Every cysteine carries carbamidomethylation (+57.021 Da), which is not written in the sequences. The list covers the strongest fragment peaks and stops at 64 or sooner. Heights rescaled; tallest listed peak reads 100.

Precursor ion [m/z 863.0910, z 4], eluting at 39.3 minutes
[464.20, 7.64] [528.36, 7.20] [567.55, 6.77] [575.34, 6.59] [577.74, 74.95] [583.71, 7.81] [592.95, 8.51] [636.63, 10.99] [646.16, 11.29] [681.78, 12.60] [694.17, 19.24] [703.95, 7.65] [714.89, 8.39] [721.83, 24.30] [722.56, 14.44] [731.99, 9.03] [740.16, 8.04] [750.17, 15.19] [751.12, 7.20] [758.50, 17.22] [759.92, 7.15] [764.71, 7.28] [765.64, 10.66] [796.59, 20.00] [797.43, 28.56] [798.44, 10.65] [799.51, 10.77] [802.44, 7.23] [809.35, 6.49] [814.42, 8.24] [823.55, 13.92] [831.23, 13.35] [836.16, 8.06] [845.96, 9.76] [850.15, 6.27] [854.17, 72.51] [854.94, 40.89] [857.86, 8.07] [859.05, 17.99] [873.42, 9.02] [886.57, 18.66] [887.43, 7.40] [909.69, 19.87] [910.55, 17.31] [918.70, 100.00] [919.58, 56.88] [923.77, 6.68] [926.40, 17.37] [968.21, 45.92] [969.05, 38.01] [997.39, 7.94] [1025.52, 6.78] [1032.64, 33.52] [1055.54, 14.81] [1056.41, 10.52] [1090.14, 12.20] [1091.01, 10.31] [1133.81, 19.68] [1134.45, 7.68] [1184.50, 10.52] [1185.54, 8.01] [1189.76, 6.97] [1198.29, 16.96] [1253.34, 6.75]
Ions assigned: 918.70 [y15^2+] | 854.17 [y14^2+] | 968.21 [y16^2+] | 1032.64 [y17^2+] | 797.43 [b7] | 796.59 [y13^2+] | 1133.81 [y19^2+ or y9] | 694.17 [b12^2+] | 859.05 [parent-H2O^4+] | 926.40 [b8] | 758.50 [b13^2+] | 1198.29 [y20^2+] | 1055.54 [b9] | 1090.14 [y18^2+] | 636.63 [b11^2+] | 798.44 [b7 M+1] | 1184.50 [b10] | 1056.41 [b9 M+1] | 592.95 [b10^2+] | 1185.54 [b10 M+1] | 528.36 [b9^2+] | 567.55 [y9^2+]
Candidate sequences:
1. DLHSDDNEEESDEVEDNDNDSEM[+15.9949]ERPVNR 90%
PTMs: oxidation on M23
Elemental formula: C132H201N41O66S
Calculated mass: 3448.3353 Da
Cleavages seen: 11 of 28
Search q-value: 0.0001
Protein match: Protein AF-9 (MLLT3, P42568)
Protein's organism: Homo sapiens
Observed mass: 3448.335 Da
Residues the ladder does not order: D1-N7, N17-D20, S21-R29

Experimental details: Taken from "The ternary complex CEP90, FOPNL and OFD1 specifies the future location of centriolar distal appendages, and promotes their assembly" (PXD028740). Sample: Homo sapiens. Recorded for this sample: strain: HEK293 Flp-In T-REx; material: centrosome-nucleus complexes; extract: streptavidin pull-down (BioID). The protease used was trypsin. The mass spectrometer used was Orbitrap Fusion, with CID as the fragmentation method. Expect fragment mass errors of up to 0.5 m/z.